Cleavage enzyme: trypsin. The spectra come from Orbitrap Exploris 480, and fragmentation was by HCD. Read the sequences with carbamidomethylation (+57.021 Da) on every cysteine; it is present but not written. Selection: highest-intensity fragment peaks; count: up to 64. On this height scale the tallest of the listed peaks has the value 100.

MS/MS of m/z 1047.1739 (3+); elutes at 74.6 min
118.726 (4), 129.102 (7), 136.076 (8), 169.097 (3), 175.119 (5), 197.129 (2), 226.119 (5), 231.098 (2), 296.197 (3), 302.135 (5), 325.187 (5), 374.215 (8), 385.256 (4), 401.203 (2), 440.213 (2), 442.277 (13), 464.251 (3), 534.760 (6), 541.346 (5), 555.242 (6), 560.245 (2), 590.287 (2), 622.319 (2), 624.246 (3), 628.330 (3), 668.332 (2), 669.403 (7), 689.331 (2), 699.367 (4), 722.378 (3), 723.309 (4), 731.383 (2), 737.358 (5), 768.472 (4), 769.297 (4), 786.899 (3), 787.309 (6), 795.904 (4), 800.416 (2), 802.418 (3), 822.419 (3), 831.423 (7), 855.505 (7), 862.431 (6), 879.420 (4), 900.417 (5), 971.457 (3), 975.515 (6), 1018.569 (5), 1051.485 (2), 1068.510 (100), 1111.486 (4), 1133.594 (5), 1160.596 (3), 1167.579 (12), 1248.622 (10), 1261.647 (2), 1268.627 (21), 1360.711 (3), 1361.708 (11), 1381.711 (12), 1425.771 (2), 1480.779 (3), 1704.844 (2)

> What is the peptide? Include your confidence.
- M(ox)GGSGAFYPLNPQVDDILDDYSVQVGPIR (prob. 99%)

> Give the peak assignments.
136.076 [imm Y], 175.119 [y1], 325.187 [internal PLN], 385.256 [y3], 440.213 [internal PQVD], 442.277 [y4], 541.346 [y5], 555.242 [internal PQVDD], 560.245 [b7-CH4SO], 624.246 [b7], 669.403 [y6], 723.309 [b8-CH4SO], 768.472 [y7], 769.297 [b8-H2O], 786.899 [y14-NH3(2+)], 787.309 [b8], 855.505 [y8], 1018.569 [y9], 1111.486 [b11], 1133.594 [y10], 1248.622 [y11], 1361.708 [y12], 1704.844 [y15]
Looks chimeric with: LKADAEAYLGQTVTEAVITVPAYFTDAQR, 3+, precursor 1047.88. Ions: 374.215 [y3], 590.287 [y5], 628.330 [b6], 699.367 [b7], 737.358 [y6], 862.431 [b8], 900.417 [y7], 971.457 [y8], 975.515 [b9], 1068.510 [y9], 1160.596 [b11], 1167.579 [y10], 1261.647 [b12], 1268.627 [y11], 1360.711 [b13], 1381.711 [y12], 1480.779 [y13]